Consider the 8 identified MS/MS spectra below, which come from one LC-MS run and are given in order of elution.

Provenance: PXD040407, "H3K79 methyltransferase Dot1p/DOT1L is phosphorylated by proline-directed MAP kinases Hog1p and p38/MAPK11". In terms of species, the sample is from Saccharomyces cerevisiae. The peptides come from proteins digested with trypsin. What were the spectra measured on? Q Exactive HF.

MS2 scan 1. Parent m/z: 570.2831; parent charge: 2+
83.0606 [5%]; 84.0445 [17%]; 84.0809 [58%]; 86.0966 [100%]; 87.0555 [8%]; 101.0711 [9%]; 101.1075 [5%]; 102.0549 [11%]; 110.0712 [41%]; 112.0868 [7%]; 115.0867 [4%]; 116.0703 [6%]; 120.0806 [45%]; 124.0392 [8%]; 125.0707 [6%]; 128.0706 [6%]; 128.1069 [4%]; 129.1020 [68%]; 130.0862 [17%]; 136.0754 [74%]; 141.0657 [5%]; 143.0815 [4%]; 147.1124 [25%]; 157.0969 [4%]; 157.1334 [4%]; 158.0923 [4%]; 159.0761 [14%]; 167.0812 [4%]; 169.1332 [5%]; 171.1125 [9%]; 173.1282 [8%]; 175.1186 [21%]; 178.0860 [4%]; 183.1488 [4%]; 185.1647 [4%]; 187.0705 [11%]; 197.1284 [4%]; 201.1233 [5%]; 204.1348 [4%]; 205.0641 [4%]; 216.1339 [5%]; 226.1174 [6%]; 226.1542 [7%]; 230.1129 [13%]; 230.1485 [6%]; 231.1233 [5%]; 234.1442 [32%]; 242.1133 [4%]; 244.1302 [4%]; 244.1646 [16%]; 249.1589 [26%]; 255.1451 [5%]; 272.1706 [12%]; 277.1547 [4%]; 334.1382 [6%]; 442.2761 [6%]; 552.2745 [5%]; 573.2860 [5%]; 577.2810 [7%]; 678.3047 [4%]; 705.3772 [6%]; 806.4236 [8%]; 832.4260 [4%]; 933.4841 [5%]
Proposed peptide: DAFTKDIDSK, very strong
Mass error: +0.9 ppm
Intensity explained: 48%
Backbone bonds with an ion: 7 of 9
Assignments:
ion	m/z
imm. K-17	84.08
imm. L/I	86.10
imm. K	101.11
imm. F	120.08
y1-18	129.10
y1-17	130.09
y1	147.11
a2	159.08
b2	187.07
y2-18	216.13
y2	234.14
b3	334.14
y5	577.28
b6	678.30
y6	705.38
y7	806.42

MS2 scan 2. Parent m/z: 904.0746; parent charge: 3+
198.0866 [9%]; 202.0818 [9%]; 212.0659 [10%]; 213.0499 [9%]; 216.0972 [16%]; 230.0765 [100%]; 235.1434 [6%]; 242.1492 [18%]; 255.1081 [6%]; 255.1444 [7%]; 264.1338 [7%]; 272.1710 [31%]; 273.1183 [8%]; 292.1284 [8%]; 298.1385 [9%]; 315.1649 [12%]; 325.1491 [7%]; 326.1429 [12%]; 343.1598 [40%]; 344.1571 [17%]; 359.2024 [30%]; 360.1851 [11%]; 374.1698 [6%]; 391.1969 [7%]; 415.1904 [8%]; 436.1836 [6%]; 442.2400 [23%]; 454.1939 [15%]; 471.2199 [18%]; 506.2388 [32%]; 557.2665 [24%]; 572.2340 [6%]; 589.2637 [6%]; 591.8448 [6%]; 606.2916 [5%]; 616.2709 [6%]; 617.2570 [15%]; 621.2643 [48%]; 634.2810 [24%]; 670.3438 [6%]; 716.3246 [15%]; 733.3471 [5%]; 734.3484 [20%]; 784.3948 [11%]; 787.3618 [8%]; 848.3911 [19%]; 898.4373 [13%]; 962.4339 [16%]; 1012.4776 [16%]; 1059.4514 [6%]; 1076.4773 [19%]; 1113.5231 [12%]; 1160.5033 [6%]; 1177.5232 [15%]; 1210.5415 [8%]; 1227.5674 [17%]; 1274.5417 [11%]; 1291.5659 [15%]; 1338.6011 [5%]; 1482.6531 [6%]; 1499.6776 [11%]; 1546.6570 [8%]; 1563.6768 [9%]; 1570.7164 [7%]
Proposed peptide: DNLQYVAGSQAGSQNTNNNIDM[Oxidation]SPR, very strong
Mass error: -1.1 ppm
Intensity explained: 87%
Backbone bonds with an ion: 15 of 24
Assignments:
ion	m/z
int. SQ-18	198.09
a2	202.08
b2-18	212.07
b2-17	213.05
int. SQ	216.10
b2	230.08
int. LQ	242.15
int. GSQ-18	255.11
y2-17	255.14
int. QY-28	264.13
y2	272.17
int. GSQ	273.12
int. QY	292.13
a3	315.16
b3-18	325.15
int. QNT-18	326.14
b3	343.16
int. QNT	344.16
y3	359.20
int. QYV	391.20
y4-64	442.24
b4-17	454.19
b4	471.22
y4	506.24
y5-64	557.27
y10(2+)	589.26
b5-18	616.27
b5-17	617.26
y5	621.26
b5	634.28
b6-17	716.32
b6	733.35
y6	734.35
y7-64	784.39
b7-17	787.36
y7	848.39
y8-64	898.44
y8	962.43
y9-64	1012.48
y9-17	1059.45
y9	1076.48
y10-64	1113.52
y10-17	1160.50
y10	1177.52
y11-64	1227.57
y14-64	1499.68
y14-17	1546.66
y14	1563.68
y15-64	1570.72

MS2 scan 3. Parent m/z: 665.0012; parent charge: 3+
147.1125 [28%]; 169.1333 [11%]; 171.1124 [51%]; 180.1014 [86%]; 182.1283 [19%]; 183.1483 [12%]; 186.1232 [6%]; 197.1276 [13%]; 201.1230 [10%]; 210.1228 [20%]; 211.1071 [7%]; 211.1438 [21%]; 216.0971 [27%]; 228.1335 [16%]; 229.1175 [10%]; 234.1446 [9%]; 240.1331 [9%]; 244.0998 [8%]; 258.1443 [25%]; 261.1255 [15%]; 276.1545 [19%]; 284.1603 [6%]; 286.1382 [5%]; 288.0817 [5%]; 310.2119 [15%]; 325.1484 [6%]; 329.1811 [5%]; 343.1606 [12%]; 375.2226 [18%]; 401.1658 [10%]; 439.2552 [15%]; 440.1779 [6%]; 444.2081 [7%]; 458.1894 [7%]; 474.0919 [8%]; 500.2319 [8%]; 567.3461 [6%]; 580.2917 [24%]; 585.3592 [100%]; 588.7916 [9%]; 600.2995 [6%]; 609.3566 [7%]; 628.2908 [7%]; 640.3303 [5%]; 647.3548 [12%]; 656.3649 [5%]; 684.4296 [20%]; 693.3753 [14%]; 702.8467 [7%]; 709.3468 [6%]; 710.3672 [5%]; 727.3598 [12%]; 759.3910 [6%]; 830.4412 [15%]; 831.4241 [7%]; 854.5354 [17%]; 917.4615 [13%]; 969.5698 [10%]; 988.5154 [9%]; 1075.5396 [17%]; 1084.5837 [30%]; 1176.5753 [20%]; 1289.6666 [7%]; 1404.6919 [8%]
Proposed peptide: LM[Oxidation]SQLDLTSASHLGTSTSK, very strong
Mass error: -0.8 ppm
Intensity explained: 26%
Backbone bonds with an ion: 13 of 18
Assignments:
ion	m/z
y1	147.11
b2-64	197.13
y2	234.14
b2	261.13
b3-64	284.16
int. SQL	329.18
int. SQLD	444.21
y6	580.29
y12(2+)	588.79
b6-64	640.33
y7	693.38
y14(2+)	702.85
b14-17(2+)	727.36
y15(2+)	759.39
y8	830.44
y9	917.46
y10	988.52
y11	1075.54
y12	1176.58
y13	1289.67
y14	1404.69

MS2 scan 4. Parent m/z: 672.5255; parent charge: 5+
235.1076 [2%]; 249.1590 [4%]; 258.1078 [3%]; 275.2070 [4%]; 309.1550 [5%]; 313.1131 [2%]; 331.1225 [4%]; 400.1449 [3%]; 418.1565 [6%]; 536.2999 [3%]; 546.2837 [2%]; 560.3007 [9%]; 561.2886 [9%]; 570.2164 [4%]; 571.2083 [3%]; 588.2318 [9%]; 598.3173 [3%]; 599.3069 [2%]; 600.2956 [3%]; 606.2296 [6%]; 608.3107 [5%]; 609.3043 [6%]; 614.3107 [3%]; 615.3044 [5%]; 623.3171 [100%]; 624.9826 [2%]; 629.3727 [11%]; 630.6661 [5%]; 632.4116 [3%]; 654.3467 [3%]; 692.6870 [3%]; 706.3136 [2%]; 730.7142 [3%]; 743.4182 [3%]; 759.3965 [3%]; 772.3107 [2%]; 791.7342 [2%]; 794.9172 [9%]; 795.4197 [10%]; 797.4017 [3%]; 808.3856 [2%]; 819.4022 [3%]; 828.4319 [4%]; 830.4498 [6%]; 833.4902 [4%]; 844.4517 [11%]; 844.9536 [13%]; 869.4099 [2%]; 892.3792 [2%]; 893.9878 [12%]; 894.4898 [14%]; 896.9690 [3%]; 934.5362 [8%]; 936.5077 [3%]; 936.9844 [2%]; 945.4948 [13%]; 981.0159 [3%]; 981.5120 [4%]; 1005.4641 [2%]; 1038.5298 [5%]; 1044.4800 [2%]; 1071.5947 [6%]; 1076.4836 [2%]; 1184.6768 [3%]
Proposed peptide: STSTNDFSENSLDAPHDQEVIHTSNPFLKK, strong
Mass error: +4.8 ppm
Intensity explained: 29%
Backbone bonds with an ion: 14 of 29
Assignments:
ion	m/z
b3-18	258.11
y2	275.21
int. TND-18	313.11
int. TND	331.12
int. STND	418.16
y9(2+)	536.30
b6-18	588.23
y15(3+)	598.32
b6	606.23
y16(3+)	630.67
y5	632.41
y17(3+)	654.35
y18(3+)	692.69
int. PHDQEV	706.31
y20(3+)	759.40
y21(3+)	797.40
y14(2+)	828.43
y7	833.49
y15(2+)	896.97
y8	934.54
y16-17(2+)	936.98
y16(2+)	945.49
y17(2+)	981.02
y17(2+) iso1	981.51
y18(2+)	1038.53
y9	1071.59
y10	1184.68

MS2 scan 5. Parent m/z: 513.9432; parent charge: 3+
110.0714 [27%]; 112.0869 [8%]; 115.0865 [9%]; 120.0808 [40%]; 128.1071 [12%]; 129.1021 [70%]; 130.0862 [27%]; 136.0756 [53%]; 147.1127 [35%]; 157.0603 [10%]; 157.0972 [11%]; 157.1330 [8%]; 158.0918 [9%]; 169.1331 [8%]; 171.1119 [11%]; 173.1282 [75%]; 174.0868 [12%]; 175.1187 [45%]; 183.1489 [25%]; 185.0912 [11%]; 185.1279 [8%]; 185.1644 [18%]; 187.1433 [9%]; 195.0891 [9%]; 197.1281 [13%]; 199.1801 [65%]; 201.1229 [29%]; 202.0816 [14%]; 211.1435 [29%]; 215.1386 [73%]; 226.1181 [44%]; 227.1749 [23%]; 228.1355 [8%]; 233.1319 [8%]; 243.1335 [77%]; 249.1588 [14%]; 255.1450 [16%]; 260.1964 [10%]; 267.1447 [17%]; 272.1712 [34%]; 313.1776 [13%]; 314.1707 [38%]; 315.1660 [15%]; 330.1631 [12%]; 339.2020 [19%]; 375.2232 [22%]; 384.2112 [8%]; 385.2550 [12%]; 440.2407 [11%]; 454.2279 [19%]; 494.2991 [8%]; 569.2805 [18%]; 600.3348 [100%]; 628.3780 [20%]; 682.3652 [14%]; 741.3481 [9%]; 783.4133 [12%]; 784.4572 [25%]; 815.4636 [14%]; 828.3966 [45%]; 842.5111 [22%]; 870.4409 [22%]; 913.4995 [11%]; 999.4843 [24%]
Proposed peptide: NSLIIESTLEQHR, strong
Mass error: +1.6 ppm
Intensity explained: 15%
Backbone bonds with an ion: 9 of 12
Assignments:
ion	m/z
imm. H	110.07
imm. R-17	112.09
y1-17	158.09
a2	174.09
y1	175.12
b2	202.08
b3	315.17
y3	440.24
y4	569.28
y5	682.37
y6	783.41
y7	870.44
y8	999.48
Probably mixed in: IEAIPQIDK/2 at m/z 513.80, with y1 147.11, b2 243.13, b3 314.17, y3 375.22, y5 600.33, y7 784.46, y8 913.50

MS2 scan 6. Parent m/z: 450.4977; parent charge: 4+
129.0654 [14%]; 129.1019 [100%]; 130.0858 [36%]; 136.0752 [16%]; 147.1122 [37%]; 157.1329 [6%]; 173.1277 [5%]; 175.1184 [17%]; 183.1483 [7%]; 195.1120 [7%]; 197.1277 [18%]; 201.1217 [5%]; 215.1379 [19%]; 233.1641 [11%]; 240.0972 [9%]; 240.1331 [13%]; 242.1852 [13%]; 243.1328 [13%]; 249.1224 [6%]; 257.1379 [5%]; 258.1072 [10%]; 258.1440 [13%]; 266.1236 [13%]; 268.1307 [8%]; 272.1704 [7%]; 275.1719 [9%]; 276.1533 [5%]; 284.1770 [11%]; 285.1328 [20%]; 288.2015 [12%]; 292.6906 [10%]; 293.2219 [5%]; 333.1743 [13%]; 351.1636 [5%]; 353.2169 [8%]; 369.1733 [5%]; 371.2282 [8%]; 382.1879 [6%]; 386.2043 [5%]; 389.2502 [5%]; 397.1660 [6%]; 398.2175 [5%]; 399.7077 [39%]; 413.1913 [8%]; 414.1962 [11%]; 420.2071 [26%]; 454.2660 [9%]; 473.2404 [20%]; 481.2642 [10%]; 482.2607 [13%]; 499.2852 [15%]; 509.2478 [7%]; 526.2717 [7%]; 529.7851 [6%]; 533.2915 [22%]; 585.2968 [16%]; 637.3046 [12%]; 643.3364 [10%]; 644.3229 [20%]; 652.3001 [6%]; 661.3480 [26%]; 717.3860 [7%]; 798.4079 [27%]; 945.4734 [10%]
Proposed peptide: LKEQIELFHQLSGEK, very strong
Mass error: -0.4 ppm
Intensity explained: 70%
Backbone bonds with an ion: 12 of 14
Assignments:
ion	m/z
y1-18	129.10
y1-17	130.09
y1	147.11
int. LS-28	173.13
int. LS	201.12
int. IE-28	215.14
int. EQ-18	240.10
b2	242.19
int. IE	243.13
int. FH-28	257.14
int. EQ	258.11
y2-18	258.14
int. HQ	266.12
y2	276.15
int. FH	285.13
y3	333.17
b3-18	353.22
b3	371.23
int. KEQ	386.20
int. LFH	398.22
y7(2+)	399.71
int. FHQ	413.19
y4	420.21
y8(2+)	473.24
b4-17	482.26
b4	499.29
int. LFHQ	526.27
y9(2+)	529.79
y5	533.29
y10-18(2+)	585.30
y6-18	643.34
y6-17	644.32
y6	661.35
y7	798.41
y8	945.47

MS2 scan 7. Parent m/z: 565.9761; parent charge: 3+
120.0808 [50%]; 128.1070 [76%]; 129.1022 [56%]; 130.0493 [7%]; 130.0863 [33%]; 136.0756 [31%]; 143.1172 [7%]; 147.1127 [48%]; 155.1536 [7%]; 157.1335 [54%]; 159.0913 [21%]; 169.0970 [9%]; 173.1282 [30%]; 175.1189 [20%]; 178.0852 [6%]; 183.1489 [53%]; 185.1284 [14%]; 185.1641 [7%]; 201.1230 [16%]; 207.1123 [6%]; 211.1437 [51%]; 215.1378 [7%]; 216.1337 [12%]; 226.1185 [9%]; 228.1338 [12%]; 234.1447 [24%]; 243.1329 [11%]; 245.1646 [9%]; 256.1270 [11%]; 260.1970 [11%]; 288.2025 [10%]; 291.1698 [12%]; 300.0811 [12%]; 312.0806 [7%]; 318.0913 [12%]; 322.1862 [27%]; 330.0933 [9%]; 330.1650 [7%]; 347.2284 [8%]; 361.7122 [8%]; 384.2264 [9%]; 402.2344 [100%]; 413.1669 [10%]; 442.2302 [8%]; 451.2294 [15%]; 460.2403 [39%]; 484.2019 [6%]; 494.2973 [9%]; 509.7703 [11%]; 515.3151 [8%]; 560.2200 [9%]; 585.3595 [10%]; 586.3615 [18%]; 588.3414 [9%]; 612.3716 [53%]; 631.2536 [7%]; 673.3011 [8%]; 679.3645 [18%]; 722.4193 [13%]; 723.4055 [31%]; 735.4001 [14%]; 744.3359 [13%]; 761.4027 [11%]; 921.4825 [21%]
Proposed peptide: AIDDSLELVQPLPASK, strong
Mass error: -1.5 ppm
Intensity explained: 41%
Backbone bonds with an ion: 7 of 15
Assignments:
ion	m/z
y1-18	129.10
y1-17	130.09
y1	147.11
a2	157.13
b2	185.13
y2-18	216.13
y2	234.14
int. PAS	256.13
int. DDS-18	300.08
int. DDS	318.09
int. SLE	330.17
y7-18(2+)	361.71
y4-18	384.23
y4	402.23
b5-18	484.20
y5	515.32
y6	612.37
y7-18	722.42
y7-17	723.41
b7	744.34

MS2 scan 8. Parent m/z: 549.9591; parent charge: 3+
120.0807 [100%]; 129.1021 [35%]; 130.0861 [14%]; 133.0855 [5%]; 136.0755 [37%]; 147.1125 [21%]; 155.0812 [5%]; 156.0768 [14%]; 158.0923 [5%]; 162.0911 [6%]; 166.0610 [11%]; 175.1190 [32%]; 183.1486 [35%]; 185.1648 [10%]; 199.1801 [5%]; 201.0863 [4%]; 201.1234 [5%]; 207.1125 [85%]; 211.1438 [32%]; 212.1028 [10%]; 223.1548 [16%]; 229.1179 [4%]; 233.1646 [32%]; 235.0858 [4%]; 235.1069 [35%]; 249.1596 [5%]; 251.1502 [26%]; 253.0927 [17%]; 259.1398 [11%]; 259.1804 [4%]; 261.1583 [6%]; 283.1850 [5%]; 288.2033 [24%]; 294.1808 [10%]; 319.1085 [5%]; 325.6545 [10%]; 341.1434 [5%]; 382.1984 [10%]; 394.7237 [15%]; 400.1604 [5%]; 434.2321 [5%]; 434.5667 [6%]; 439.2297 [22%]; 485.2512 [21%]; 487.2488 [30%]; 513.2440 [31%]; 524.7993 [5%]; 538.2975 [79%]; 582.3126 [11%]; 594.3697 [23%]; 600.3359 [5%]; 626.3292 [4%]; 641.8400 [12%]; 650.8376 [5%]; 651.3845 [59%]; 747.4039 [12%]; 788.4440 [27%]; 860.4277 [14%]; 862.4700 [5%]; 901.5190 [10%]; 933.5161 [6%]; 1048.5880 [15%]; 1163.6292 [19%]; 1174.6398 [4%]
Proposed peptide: SFIHDFLHIVYTR, very strong
Mass error: -0.9 ppm
Intensity explained: 66%
Backbone bonds with an ion: 10 of 12
Assignments:
ion	m/z
imm. F	120.08
imm. Y	136.08
y1-17	158.09
y1	175.12
a2	207.11
int. IH-28	223.15
int. FI-28	233.16
b2	235.11
int. IH	251.15
int. HD	253.09
y2-17	259.14
int. FI	261.16
y6(2+)	394.72
int. HDF	400.16
y10(3+)	434.23
y10(3+) iso1	434.57
y3	439.23
b4	485.25
int. FIHD	513.24
y8(2+)	524.80
y4	538.30
y9(2+)	582.31
y10-18(2+)	641.84
y10(2+)	650.84
y5	651.38
y6	788.44
b7	860.43
y7	901.52
y8	1048.59
y9	1163.63